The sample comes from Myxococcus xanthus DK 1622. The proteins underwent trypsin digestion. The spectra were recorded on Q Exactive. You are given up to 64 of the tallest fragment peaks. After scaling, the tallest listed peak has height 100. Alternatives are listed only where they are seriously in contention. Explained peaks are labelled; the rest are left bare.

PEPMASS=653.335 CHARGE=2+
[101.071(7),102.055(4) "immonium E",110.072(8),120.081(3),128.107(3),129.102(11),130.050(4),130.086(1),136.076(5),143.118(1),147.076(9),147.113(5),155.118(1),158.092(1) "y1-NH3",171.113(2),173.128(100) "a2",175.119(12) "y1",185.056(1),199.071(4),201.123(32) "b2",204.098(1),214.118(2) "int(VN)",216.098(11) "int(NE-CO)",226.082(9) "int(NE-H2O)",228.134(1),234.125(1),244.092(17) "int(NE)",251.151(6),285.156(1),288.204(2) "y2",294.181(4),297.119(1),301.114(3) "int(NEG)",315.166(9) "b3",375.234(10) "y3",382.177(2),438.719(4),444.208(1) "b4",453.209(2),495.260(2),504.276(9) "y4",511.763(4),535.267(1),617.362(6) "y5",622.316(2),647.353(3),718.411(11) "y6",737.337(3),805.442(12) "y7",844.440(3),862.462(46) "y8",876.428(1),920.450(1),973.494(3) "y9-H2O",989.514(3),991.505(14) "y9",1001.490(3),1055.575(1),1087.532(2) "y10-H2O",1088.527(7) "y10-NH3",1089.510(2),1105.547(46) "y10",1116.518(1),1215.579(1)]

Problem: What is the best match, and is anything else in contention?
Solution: TVNEGSTLESLR
Chance of being right: 99%

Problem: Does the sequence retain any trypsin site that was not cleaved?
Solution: There are none.